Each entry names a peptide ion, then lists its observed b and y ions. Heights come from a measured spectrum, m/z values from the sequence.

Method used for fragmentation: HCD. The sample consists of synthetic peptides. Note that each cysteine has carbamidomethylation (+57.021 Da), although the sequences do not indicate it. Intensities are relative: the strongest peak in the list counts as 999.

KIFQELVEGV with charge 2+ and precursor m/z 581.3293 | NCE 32
(118.086, 699) y1, (175.108, 999) y2, (242.186, 42) b2, (304.150, 172) y3, (323.682, 54) b5^2+
(380.224, 24) b6^2+, (389.255, 56) b3, (403.219, 52) y4, (494.279, 17) b8^2+, (517.313, 76) b4
(646.356, 453) b5, (759.440, 753) b6, (858.508, 678) b7, (987.551, 317) b8, (1044.572, 183) b9

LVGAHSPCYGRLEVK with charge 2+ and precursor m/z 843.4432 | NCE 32
(147.113, 95) y1, (213.160, 98) b2, (246.181, 80) y2, (270.181, 161) b3, (341.218, 66) b4
(478.277, 297) b5, (565.309, 280) b6, (604.808, 48) y10^2+, (673.338, 196) y11^2+, (720.856, 236) b13^2+
(737.367, 233) y13^2+, (770.390, 163) b14^2+, (786.901, 93) y14^2+, (864.494, 54) y7, (1121.577, 999) y9
(1208.609, 602) y10, (1345.668, 130) y11, (1473.727, 96) y13

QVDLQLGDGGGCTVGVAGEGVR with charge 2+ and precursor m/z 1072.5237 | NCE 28
(175.119, 149) y1, (228.134, 76) b2, (331.209, 181) y3, (343.161, 226) b3, (456.245, 273) b4
(517.273, 250) y5, (584.304, 205) b5, (588.310, 501) y6, (687.378, 81) y7, (697.388, 165) b6
(744.400, 630) y8, (843.468, 122) y9, (869.436, 91) b8, (944.516, 130) y10, (1040.501, 202) b11
(1161.568, 195) y12, (1218.590, 153) y13, (1275.611, 493) y14, (1390.638, 189) y15, (1447.659, 999) y16
(1560.744, 520) y17, (1688.802, 201) y18

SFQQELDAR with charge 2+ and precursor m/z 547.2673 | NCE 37
(175.119, 124) y1, (235.108, 120) b2, (237.637, 2) y4^2+, (246.156, 999) y2, (361.183, 178) y3
(363.166, 34) b3, (474.267, 159) y4, (491.225, 6) b4, (603.310, 241) y5, (731.368, 282) y6
(859.427, 180) y7, (1006.495, 2) y8

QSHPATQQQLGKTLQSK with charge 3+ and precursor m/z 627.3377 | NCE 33
(147.113, 124) y1, (216.098, 50) b2, (234.145, 300) y2, (352.719, 14) y6^2+, (353.157, 208) b3
(362.203, 121) y3, (375.680, 66) b7^2+, (381.229, 66) y7^2+, (437.771, 85) y8^2+, (439.709, 124) b8^2+
(475.287, 93) y4, (501.801, 10) y9^2+, (503.739, 45) b9^2+, (521.247, 41) b5, (565.830, 15) y10^2+
(576.335, 267) y5, (629.859, 40) y11^2+, (680.383, 149) y12^2+, (704.430, 95) y6, (715.902, 102) y13^2+
(750.353, 156) b7, (759.905, 26) b14^2+, (761.452, 682) y7, (764.428, 999) y14^2+, (832.958, 99) y15^2+
(874.536, 387) y8, (878.411, 89) b8, (1002.594, 121) y9, (1006.470, 54) b9, (1130.653, 52) y10
(1258.711, 10) y11, (1430.796, 10) y13